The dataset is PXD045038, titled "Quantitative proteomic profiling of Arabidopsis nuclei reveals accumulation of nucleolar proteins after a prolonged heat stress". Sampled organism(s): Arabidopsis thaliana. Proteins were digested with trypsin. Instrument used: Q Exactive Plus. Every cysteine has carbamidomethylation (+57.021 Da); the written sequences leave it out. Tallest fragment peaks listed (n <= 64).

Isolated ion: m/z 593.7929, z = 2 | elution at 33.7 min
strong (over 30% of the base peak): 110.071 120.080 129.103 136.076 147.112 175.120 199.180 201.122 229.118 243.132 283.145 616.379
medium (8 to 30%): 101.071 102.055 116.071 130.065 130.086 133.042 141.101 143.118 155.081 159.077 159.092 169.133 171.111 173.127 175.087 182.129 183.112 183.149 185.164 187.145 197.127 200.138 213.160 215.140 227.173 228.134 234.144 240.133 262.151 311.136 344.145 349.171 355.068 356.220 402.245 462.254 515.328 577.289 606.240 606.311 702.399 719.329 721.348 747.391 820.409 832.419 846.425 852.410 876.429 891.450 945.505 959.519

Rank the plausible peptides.
1. YFEGLDIDSK, probability 90%

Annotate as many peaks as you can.
- y1, 147.112
- y2, 234.144
- y3, 349.171
- y4, 462.254
- y7, 747.391
- y8, 876.429
- b2, 311.136
- y1-H2O, 129.103
- y1-NH3, 130.086
- a2, 283.145
- int DID, 344.145
- imm. E, 102.055
- imm. F, 120.080
- imm. Y, 136.076

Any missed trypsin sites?
None present.